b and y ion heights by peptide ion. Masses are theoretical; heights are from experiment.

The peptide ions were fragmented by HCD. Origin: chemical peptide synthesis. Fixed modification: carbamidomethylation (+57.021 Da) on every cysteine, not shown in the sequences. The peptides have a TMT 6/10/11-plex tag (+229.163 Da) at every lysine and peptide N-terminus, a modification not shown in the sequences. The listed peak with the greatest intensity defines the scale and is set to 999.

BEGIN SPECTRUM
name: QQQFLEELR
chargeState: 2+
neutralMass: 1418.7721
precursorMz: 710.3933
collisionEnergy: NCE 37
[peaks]
175.119   799 <y1>
288.203   999 <y2>
358.229   500 <b1>
417.246   250 <y3>
486.287   330 <b2>
546.288   70 <y4>
614.346   579 <b3>
659.372   100 <y5>
761.414   609 <b4>
806.441   130 <y6>
874.498   290 <b5>
934.499   120 <y7>
1003.541   400 <b6>
1062.558   240 <y8>
1132.584   310 <b7>
END SPECTRUM

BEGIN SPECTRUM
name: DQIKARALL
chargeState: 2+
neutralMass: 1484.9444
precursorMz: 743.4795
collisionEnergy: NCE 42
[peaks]
132.102   20 <y1>
245.186   30 <y2>
345.197   999 <b1>
450.813   70 <y6(2+)>
472.302   250 <b4(2+)>
473.256   599 <b2>
507.355   30 <y7(2+)>
507.821   100 <b5(2+)>
543.361   210 <y5>
571.385   629 <y8(2+)>
585.872   450 <b6(2+)>
586.340   390 <b3>
621.390   120 <b7(2+)>
677.932   150 <b8(2+)>
900.619   140 <y6>
943.598   40 <b4>
1013.703   140 <y7>
1014.635   70 <b5>
1141.762   480 <y8>
1170.736   50 <b6>
END SPECTRUM

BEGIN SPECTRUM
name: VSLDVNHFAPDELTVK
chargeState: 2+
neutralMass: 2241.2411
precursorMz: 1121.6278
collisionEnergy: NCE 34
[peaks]
329.239   290 <b1>
376.276   769 <y1>
416.271   200 <b2>
475.344   290 <y2>
529.355   110 <b3>
576.392   220 <y3>
644.382   999 <b4>
689.476   190 <y4>
693.385   80 <y10(2+)>
743.450   330 <b5>
777.393   110 <b12(2+)>
818.518   320 <y5>
857.493   500 <b6>
957.512   110 <y15(2+)>
994.552   500 <b7>
1030.598   929 <y7>
1101.635   679 <y8>
1141.620   509 <b8>
1212.657   490 <b9>
1248.704   450 <y9>
1385.763   240 <y10>
1424.737   110 <b11>
1499.806   170 <y11>
1598.874   120 <y12>
END SPECTRUM

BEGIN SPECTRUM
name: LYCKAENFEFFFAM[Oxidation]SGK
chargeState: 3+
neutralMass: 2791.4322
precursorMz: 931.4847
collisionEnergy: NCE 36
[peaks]
334.186   10 <y4(2+)>
343.254   140 <b1>
376.276   110 <y1>
433.297   240 <y2>
506.318   70 <b2>
512.307   60 <b4(2+)>
520.329   330 <y3>
547.825   80 <b5(2+)>
612.347   220 <b6(2+)>
666.348   40 <b3>
667.365   90 <y4>
669.368   340 <b7(2+)>
738.402   120 <y5>
742.902   250 <b8(2+)>
807.424   999 <b9(2+)>
880.958   739 <b10(2+)>
885.470   80 <y6>
954.492   470 <b11(2+)>
1023.606   30 <b4>
1028.026   190 <b12(2+)>
1032.539   60 <y7>
1063.545   120 <b13(2+)>
1064.053   110 <y14(2+)>
1094.643   30 <b5>
1137.062   10 <b14(2+)>
1179.607   50 <y8>
1223.686   50 <b6>
1225.600   20 <y16(2+)>
1308.650   20 <y9>
1337.729   50 <b7>
1455.718   10 <y10>
1484.797   30 <b8>
1613.840   40 <b9>
1760.908   30 <b10>
1907.977   10 <b11>
END SPECTRUM

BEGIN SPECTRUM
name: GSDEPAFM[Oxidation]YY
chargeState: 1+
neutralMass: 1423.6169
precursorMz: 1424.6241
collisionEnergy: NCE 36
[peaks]
287.192   60 <b1>
345.145   30 <y2>
374.224   70 <b2>
489.251   999 <b3>
618.293   440 <b4>
715.346   170 <b5>
786.383   330 <b6>
933.452   210 <b7>
END SPECTRUM

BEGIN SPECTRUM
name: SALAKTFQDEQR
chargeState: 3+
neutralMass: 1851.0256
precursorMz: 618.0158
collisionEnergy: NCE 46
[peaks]
175.119   839 <y1>
303.178   999 <y2>
317.202   490 <b1>
388.239   719 <b2>
432.220   739 <y3>
465.313   330 <b5(2+)>
501.323   639 <b3>
515.837   270 <b6(2+)>
547.247   110 <y4>
572.361   410 <b4>
589.371   340 <b7(2+)>
653.400   60 <b8(2+)>
675.306   80 <y5>
710.914   150 <b9(2+)>
732.904   10 <y10(2+)>
822.374   120 <y6>
923.422   150 <y7>
1280.680   20 <y8>
1351.717   20 <y9>
END SPECTRUM

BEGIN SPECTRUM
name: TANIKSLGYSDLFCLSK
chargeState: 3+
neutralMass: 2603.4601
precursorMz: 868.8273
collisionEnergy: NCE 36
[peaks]
331.218   131 <b1>
376.276   447 <y1>
402.255   105 <b2>
463.308   500 <y2>
493.824   158 <b5(2+)>
516.298   158 <b3>
537.340   210 <b6(2+)>
576.392   263 <y3>
593.882   158 <b7(2+)>
622.392   210 <b8(2+)>
629.382   105 <b4>
703.924   158 <b9(2+)>
736.422   368 <y4>
747.440   131 <b10(2+)>
804.953   999 <b11(2+)>
861.496   315 <b12(2+)>
883.491   315 <y5>
935.030   158 <b13(2+)>
986.640   53 <b5>
988.550   53 <y13(2+)>
996.575   289 <y6>
1015.045   105 <b14(2+)>
1071.587   26 <b15(2+)>
1073.672   26 <b6>
1111.602   105 <y7>
1115.103   53 <b16(2+)>
1137.632   53 <y16(2+)>
1186.756   53 <b7>
1198.634   131 <y8>
1243.777   26 <b8>
1361.697   53 <y9>
1418.719   158 <y10>
1531.803   53 <y11>
1608.900   53 <b11>
1618.835   79 <y12>
END SPECTRUM